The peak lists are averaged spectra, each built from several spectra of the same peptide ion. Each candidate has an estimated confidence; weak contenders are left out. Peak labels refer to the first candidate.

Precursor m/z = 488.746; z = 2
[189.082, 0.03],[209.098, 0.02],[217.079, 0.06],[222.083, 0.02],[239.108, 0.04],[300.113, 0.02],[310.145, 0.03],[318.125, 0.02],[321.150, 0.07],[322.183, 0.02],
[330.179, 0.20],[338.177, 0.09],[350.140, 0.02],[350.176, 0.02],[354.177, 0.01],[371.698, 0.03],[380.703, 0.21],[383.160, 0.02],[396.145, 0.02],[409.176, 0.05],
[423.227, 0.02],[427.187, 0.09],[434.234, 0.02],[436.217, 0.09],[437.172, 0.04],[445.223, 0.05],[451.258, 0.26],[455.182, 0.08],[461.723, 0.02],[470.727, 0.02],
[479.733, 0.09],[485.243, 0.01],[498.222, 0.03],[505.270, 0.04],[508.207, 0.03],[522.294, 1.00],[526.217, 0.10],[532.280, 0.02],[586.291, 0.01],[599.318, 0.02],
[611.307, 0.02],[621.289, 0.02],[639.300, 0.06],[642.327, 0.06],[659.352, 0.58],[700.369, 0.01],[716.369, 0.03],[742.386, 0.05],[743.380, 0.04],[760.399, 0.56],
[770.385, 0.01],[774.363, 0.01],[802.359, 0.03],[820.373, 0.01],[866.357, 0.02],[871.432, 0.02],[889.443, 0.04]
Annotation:
189.08  a2
209.10  int. HA
217.08  b2
239.11  int. TH
300.11  b3-H2O
310.15  int. THA
318.13  b3
321.15  y2-NH3
322.18  int. HAL
330.18  y5^2+
338.18  y2
371.70  y6-H2O^2+
380.70  y6^2+
423.23  int. THAL
427.19  a4
434.23  y3-NH3
436.22  y7-H2O^2+
437.17  b4-H2O
445.22  y7^2+
451.26  y3
455.18  b4
479.73  precursor-H2O^2+
485.24  int. HALY
498.22  a5
505.27  y4-NH3
508.21  b5-H2O
522.29  y4
526.22  b5
611.31  a6
621.29  b6-H2O
639.30  b6
642.33  y5-NH3
659.35  y5
742.39  y6-H2O
743.38  y6-H2O M+1
760.40  y6
774.36  a7
802.36  b7
871.43  y7-H2O
889.44  y7
Call: SETHALYR, probability 99%
Modified residues: none | Calculated monoisotopic mass: 975.4774 Da | Bond coverage: 7 of 7 | Residues the ladder does not order: none

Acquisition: Sample from Zea mays. Ion dissociation was performed by CID.